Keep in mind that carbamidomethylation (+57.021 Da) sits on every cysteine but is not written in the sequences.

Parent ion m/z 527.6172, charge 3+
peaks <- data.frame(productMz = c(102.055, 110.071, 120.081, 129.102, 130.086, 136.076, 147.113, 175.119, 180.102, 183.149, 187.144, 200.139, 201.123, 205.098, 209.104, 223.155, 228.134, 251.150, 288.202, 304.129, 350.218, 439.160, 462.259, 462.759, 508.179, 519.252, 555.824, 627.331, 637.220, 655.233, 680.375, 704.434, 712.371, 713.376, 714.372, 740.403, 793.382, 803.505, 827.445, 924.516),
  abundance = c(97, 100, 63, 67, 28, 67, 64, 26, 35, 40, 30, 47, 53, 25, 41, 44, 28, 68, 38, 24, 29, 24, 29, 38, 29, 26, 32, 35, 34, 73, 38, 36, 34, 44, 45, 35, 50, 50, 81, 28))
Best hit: ENNSGLLLISHDIR - 90%
PTMs: none
Molecular formula: C67H113N21O23
Error: -1.3 ppm
Bonds covered: 4 of 13
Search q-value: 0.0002
Observed mass: 1579.830 Da
Order not shown by the fragments: E1-L8, S10-D12
Ion assignments: 110.071 imm H; 102.055 a1; 288.202 y2; 740.403 y6; 627.331 y5; 175.119 y1

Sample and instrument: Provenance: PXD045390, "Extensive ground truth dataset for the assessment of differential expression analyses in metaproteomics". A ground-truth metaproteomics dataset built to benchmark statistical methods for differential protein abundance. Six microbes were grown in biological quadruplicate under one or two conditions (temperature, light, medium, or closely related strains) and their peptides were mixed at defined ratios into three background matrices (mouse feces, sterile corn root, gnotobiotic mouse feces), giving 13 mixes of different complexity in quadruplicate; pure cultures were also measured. The peptides result from digestion with trypsin. Measured on Orbitrap Exploris 480 (HCD).